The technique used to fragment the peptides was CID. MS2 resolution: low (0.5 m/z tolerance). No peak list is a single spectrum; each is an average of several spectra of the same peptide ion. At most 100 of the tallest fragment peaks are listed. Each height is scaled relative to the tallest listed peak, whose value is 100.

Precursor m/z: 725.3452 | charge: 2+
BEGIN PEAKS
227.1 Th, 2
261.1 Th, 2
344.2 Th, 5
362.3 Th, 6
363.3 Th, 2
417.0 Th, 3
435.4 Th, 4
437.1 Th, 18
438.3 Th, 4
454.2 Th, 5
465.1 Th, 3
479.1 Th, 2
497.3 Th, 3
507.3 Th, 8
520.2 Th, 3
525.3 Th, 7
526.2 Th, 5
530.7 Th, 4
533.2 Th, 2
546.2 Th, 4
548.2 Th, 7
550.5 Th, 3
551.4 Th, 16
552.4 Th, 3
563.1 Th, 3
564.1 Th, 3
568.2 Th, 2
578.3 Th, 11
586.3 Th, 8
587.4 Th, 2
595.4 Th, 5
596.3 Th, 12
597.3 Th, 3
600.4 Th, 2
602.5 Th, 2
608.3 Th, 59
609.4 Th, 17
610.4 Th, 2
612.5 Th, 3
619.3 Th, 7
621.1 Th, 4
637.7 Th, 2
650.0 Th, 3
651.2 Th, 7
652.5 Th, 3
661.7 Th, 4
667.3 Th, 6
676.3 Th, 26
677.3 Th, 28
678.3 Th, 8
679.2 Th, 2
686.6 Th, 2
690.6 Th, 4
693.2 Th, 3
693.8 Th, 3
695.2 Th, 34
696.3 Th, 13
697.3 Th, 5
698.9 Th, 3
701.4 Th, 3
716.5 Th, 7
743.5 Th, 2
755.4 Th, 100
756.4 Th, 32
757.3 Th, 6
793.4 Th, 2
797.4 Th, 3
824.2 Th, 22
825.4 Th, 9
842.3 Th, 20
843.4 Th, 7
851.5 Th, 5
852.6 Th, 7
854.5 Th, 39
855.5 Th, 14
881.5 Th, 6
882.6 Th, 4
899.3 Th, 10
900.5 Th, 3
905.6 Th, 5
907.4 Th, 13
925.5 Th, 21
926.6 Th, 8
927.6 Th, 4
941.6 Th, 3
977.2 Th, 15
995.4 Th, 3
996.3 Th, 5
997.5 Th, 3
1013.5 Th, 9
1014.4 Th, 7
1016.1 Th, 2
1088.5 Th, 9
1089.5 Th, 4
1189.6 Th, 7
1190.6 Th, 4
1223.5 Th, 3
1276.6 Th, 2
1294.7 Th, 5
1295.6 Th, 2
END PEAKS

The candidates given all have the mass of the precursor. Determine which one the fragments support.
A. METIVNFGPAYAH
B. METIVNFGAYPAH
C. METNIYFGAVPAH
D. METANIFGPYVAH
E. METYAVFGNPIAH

Which one? E, METYAVFGNPIAH. The b and y ion matches total 9 for A, 9 for B, 10 for C, 9 for D and 20 for E.

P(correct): 0.99
Peak annotations: 755.4 (y7); 608.3 (y6); 854.5 (y8); 695.2 (b6); 756.4 (y7 iso1); 677.3 (b6-H2O); 824.2 (b7-H2O); 925.5 (y9); 842.3 (b7); 437.1 (y4); 609.4 (y6 iso1); 551.4 (y5); 855.5 (y8 iso1); 696.3 (b6 iso1); 596.3 (b5); 578.3 (b5-H2O); 899.3 (b8); 1088.5 (y10); 1013.5 (b9); 678.3 (b6-H2O iso1); 926.6 (y9 iso1); 843.4 (b7 iso1); 525.3 (b4); 1189.6 (y11); 1014.4 (b9 iso1); 1294.7 (b12); 344.2 (b3-H2O); 1089.5 (y10 iso1); 438.3 (y4 iso1); 1190.6 (y11 iso1); 995.4 (b9-H2O); 497.3 (a4); 552.4 (y5 iso1); 597.3 (b5 iso1); 1223.5 (b11); 1276.6 (b12-H2O); 261.1 (b2); 227.1 (y2); 568.2 (a5); 1295.6 (b12 iso1)